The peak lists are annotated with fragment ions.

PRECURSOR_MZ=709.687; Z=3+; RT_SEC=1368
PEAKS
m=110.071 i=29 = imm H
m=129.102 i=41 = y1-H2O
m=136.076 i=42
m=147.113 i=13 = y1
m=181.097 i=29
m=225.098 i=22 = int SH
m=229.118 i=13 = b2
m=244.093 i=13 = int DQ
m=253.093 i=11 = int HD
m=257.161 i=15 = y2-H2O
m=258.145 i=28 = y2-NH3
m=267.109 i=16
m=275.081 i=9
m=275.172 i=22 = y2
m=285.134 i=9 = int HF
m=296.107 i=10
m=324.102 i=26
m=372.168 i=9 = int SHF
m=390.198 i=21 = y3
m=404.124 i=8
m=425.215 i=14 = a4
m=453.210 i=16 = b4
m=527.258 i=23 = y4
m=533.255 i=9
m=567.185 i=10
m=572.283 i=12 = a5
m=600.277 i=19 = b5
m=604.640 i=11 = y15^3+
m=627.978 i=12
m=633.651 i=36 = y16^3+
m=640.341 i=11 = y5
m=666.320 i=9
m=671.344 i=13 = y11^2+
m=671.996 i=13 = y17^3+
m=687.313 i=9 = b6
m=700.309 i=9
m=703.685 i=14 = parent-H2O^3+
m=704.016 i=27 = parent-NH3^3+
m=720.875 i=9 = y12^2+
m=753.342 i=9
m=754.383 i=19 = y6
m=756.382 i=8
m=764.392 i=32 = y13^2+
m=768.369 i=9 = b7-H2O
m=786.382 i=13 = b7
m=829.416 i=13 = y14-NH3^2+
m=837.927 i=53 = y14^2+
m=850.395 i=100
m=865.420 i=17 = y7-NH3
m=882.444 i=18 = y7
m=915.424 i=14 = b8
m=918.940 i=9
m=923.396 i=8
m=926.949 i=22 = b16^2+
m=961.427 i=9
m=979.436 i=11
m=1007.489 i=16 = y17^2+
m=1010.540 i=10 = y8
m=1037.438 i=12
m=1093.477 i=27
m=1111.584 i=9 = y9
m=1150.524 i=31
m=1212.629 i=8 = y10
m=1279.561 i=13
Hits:
* IDSHFSVETTKQNIHDQK 99%
PTMs: none
Chemical formula: C91H143N27O32
Calculated monoisotopic mass: 2126.0392 Da
Cleavages seen: 17 of 17
Neutral mass: 2126.039 Da
Stretches of unproven order: none

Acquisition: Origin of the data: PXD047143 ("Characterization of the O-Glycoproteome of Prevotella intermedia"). Taxonomy: Prevotella intermedia ATCC 25611 = DSM 20706. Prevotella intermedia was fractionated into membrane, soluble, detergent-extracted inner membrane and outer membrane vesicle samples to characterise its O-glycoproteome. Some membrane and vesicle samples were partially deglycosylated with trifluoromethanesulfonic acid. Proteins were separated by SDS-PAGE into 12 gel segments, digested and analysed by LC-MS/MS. Sample conditions: strain: ATCC 25611. Protein digestion was performed with trypsin. The experiment used Orbitrap Fusion Lumos as its mass spectrometer.